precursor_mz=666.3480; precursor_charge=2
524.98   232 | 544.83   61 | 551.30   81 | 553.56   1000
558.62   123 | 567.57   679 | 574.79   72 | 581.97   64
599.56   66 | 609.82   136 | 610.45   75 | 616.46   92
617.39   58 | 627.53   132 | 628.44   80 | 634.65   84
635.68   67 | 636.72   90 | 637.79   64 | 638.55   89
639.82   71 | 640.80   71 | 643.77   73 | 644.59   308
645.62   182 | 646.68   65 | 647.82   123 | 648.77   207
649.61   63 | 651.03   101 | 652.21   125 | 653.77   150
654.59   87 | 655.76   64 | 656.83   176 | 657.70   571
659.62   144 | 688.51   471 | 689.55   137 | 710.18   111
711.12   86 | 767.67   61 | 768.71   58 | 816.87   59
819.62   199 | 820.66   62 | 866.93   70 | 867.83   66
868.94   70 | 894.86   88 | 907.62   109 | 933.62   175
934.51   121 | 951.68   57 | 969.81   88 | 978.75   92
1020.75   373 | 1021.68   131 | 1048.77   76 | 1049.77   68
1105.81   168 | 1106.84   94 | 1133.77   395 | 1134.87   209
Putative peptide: VVLSNMPVESEK
How sure: 99%
Mods: none; Share of listed intensity explained: 43%; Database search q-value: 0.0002; Protein's organism: Selaginella moellendorffii; Precursor neutral mass: 1330.681 Da
Ion assignments: 688.51 y6, 819.62 y7, 933.62 y8, 1020.75 y9, 1133.77 y10, 567.57 y10++, 644.59 b6, 969.81 b9, 627.53 b6-NH3, 951.68 b9-H2O, 657.70 p-H2O++, 689.55 y6 isotope, 820.66 y7 isotope, 934.51 y8 isotope, 1021.68 y9 isotope, 1134.87 y10 isotope

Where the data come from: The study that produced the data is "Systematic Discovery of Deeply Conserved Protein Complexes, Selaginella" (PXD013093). The sample was taken from Selaginella moellendorffii. Recorded for this sample: run type: fraction series; material: green tissue; extract: native protein extract, size exclusion chromatography; fraction: SEC fraction 23. Digest: trypsin. The instrument was Orbitrap Fusion Lumos. Low-resolution MS/MS; allow 0.5 m/z on fragment masses.